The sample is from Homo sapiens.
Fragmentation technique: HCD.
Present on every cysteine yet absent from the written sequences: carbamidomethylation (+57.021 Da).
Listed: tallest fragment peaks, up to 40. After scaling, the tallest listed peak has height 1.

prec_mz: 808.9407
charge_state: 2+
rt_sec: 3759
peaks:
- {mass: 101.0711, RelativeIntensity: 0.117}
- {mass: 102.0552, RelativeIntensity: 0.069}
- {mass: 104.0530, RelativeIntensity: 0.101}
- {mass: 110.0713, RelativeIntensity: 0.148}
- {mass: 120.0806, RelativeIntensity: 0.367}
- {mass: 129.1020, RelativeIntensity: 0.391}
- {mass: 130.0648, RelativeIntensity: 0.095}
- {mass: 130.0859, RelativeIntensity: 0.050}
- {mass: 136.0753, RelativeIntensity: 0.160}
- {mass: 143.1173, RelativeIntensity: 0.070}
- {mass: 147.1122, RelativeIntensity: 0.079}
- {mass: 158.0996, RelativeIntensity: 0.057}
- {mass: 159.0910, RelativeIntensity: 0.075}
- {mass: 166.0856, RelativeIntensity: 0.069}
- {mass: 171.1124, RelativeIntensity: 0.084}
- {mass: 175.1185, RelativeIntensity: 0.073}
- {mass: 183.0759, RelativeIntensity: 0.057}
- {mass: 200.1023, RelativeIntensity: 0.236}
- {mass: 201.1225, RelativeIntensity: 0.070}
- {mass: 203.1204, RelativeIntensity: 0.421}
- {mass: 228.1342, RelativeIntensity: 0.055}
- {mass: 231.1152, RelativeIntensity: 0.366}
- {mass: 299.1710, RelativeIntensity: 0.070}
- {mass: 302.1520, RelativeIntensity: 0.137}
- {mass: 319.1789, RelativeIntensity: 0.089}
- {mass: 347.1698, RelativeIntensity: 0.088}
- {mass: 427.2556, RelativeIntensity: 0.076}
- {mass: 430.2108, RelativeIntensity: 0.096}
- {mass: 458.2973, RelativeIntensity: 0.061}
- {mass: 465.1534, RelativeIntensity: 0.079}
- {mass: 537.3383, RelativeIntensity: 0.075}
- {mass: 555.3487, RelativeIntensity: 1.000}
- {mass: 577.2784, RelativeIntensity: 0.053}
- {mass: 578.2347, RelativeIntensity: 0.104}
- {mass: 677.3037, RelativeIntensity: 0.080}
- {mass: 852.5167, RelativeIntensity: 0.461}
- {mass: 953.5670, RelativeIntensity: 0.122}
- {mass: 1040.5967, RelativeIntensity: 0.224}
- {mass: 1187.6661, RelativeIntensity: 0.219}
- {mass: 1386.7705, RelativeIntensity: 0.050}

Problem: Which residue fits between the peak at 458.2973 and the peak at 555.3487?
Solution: They sit 97.0514 apart, and that matches proline (P) (residue mass 97.0528).

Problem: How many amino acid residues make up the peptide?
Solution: It contains 15 residues.

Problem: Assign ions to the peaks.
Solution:
147.1122 y1
458.2973 y4
555.3487 y5
852.5167 y8
953.5670 y9
1040.5967 y10
1187.6661 y11
1386.7705 y13
231.1152 b2
302.1520 b3
430.2108 b4
577.2784 b5
129.1020 y1-H2O
130.0859 y1-NH3
537.3383 y5-H2O
203.1204 a2
143.1173 internal VA-CO
171.1124 internal VA
200.1023 internal AQ
201.1225 internal SL
299.1710 internal VAQ
347.1698 internal AQF
101.0711 immonium Q
104.0530 immonium M
120.0806 immonium F

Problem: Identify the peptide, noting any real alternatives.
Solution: {"MVAQFSTPSLPPTLK": "99%"}

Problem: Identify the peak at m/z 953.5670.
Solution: m/z 953.5670 is due to y9, that is, the last 9 residues (TPSLPPTLK), charge 1+.

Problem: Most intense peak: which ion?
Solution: m/z 555.3487 is identified as y5, representing the last 5 residues (PPTLK), charge 1+.